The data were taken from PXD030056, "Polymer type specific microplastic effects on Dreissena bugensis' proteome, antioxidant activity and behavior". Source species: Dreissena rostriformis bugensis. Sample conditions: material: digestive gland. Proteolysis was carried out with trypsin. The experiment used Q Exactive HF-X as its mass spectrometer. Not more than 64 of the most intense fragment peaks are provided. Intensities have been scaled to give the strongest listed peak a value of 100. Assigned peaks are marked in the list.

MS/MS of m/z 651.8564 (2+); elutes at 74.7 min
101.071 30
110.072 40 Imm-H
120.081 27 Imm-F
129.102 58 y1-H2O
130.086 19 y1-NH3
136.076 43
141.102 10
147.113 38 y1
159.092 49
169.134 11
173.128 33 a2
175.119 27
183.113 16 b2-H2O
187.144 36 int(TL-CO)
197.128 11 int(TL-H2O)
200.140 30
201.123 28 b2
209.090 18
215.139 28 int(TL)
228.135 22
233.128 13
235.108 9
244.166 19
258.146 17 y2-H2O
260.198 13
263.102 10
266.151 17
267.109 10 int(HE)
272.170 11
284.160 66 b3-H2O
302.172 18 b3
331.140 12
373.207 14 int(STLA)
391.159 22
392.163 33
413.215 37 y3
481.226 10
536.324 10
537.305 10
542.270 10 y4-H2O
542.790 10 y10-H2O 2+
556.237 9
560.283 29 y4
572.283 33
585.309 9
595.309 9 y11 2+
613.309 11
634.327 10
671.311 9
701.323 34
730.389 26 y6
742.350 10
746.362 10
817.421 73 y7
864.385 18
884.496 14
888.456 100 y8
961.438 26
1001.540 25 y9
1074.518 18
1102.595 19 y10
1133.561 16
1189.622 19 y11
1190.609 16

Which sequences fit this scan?
ISTLASGIFHEK 99%